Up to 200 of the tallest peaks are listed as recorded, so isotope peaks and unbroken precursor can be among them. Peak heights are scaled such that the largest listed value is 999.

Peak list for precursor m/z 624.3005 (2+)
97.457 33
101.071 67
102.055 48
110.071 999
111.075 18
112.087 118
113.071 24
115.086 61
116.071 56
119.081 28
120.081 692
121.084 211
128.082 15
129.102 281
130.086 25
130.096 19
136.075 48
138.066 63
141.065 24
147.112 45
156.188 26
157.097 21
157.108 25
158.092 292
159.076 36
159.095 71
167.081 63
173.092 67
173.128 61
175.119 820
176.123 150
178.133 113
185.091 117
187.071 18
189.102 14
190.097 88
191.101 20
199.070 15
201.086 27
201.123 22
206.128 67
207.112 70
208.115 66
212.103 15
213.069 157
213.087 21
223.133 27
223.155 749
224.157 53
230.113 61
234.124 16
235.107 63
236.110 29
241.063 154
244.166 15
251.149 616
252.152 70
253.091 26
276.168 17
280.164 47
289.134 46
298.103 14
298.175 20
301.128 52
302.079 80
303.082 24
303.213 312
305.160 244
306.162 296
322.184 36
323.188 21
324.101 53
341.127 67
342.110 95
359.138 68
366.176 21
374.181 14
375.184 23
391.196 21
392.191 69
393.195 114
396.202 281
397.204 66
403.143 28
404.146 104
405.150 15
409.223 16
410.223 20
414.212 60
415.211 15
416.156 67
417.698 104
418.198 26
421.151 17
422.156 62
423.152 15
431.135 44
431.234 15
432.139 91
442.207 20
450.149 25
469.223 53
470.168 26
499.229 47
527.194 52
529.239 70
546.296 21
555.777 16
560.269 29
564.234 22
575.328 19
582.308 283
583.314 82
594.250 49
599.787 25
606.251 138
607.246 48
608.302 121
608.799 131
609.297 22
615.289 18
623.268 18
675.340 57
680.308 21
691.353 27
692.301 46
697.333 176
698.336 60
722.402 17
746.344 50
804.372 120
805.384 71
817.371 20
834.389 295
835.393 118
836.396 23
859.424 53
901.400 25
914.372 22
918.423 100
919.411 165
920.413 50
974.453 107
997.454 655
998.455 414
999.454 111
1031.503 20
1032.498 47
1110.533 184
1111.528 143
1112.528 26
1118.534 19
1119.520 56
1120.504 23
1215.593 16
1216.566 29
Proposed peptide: HLYHDLYMR
Confidence: 0.99
Other possibilities: none close
Modifications: none; Molecular formula: C57H82N16O14S; Error: -4.2 ppm; Explained intensity: 54%; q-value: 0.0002
Explained peaks: immonium H = 110.071, immonium H 13C = 111.075, immonium R-NH3 = 112.087, immonium Y = 136.075, y1-H2O = 157.108, y1-NH3 = 158.092, y1-NH3 13C = 159.095, y1 = 175.119, y1 13C = 176.123, a2 = 223.155, a2 13C = 224.157, b2 = 251.149, b2 13C = 252.152, HD internal = 253.091, y2-NH3 = 289.134, YH internal = 301.128, y2 = 306.162, HDL internal = 366.176, b3-H2O = 396.202, b3-H2O 13C = 397.204, b3 = 414.212, b3 13C = 415.211, YHD internal = 416.156, y6++ = 417.698, y6++ 13C = 418.198, y3 = 469.223, y7++ = 499.229, LYHD internal = 529.239, y8++ = 555.777, y4 = 582.308, y4 13C = 583.314, p-H2O++ = 615.289, y5-NH3 = 680.308, y5 = 697.333, y5 13C = 698.336, y6-NH3 = 817.371, y6 = 834.389, y6 13C = 835.393, y6 13C2 = 836.396, y7 = 997.454, y7 13C = 998.455, y7 13C2 = 999.454, y8 = 1110.533, y8 13C = 1111.528, y8 13C2 = 1112.528

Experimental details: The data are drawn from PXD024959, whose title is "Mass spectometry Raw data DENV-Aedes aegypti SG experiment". Organisms in this study: Aedes aegypti and Dengue virus. Proteins were subjected to digestion with trypsin.